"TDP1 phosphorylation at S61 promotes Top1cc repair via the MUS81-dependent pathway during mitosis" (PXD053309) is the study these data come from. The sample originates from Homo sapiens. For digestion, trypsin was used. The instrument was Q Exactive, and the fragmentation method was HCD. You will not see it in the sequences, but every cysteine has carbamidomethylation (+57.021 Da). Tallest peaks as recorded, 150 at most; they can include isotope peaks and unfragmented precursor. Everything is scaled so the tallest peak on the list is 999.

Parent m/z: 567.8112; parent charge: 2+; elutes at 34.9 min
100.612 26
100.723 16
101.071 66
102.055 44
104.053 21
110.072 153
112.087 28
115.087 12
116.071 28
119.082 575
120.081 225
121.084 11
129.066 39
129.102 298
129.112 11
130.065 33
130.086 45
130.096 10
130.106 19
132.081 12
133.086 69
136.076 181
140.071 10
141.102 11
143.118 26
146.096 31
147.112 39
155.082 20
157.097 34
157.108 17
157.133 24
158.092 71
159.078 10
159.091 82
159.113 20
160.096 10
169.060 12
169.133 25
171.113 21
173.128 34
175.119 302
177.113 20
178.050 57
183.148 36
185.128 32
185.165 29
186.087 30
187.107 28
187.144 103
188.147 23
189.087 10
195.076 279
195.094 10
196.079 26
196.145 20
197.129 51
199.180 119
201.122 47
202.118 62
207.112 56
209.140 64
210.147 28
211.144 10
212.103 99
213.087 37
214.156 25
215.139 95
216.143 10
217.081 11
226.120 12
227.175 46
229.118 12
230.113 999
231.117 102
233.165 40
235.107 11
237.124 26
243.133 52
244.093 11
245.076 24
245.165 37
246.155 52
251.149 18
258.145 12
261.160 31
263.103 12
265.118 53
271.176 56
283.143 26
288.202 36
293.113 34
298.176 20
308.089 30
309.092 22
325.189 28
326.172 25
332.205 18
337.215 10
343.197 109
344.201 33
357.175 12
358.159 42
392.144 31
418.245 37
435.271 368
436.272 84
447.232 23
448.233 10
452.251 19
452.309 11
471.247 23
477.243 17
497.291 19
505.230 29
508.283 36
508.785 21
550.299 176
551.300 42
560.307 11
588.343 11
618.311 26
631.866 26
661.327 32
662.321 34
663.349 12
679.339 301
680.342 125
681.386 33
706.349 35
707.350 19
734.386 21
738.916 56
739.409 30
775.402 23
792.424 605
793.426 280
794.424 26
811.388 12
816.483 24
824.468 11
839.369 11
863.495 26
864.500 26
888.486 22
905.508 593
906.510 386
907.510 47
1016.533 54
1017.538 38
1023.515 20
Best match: TQIIQ[Deamidated]DFLR
Confidence in the match: almost certain
Alternatives: nothing close
Molecular formula: C51H83N13O16 | Share of listed intensity explained: 61% | Backbone bonds with an ion: 7 of 8 | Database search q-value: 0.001 | Protein match: DNA ligase 3 (LIG3, P49916) | Protein positions: 283-291 | Measured neutral mass: 1133.608 Da
Fragment assignments: 101.071 = immonium Q; 112.087 = immonium R-NH3; 120.081 = immonium F; 121.084 = immonium F isotope; 129.112 = immonium R; 157.108 = y1-H2O; 158.092 = y1-NH3; 175.119 = y1; 199.180 = int. II-CO; 202.118 = a2; 212.103 = b2-H2O; 213.087 = b2-NH3; 215.139 = int. IQ[Deamidated]-CO; 216.143 = int. IQ[Deamidated]-CO isotope; 217.081 = int. Q[Deamidated]D-CO; 227.175 = int. II; 230.113 = b2; 231.117 = b2 isotope; 233.165 = int. FL-CO; 235.107 = int. DF-CO; 243.133 = int. IQ[Deamidated]; 245.076 = int. Q[Deamidated]D; 261.160 = int. FL; 263.103 = int. DF; 271.176 = y2-NH3; 288.202 = y2; 325.189 = b3-H2O; 326.172 = b3-NH3; 343.197 = b3; 344.201 = b3 isotope; 358.159 = int. IQ[Deamidated]D; 392.144 = int. Q[Deamidated]DF; 418.245 = y3-NH3; 435.271 = y3; 436.272 = y3 isotope; 471.247 = int. IIQ[Deamidated]D; 505.230 = int. IQ[Deamidated]DF; 508.283 = y8-H2O^2; 508.785 = y8-H2O^2 isotope; 550.299 = y4; 551.300 = y4 isotope; 661.327 = y5-H2O; 679.339 = y5; 680.342 = y5 isotope; 775.402 = y6-NH3; 792.424 = y6; 793.426 = y6 isotope; 794.424 = y6 2nd isotope; 888.486 = y7-NH3; 905.508 = y7; 906.510 = y7 isotope; 907.510 = y7 2nd isotope; 1016.533 = y8-NH3; 1017.538 = y8-NH3 isotope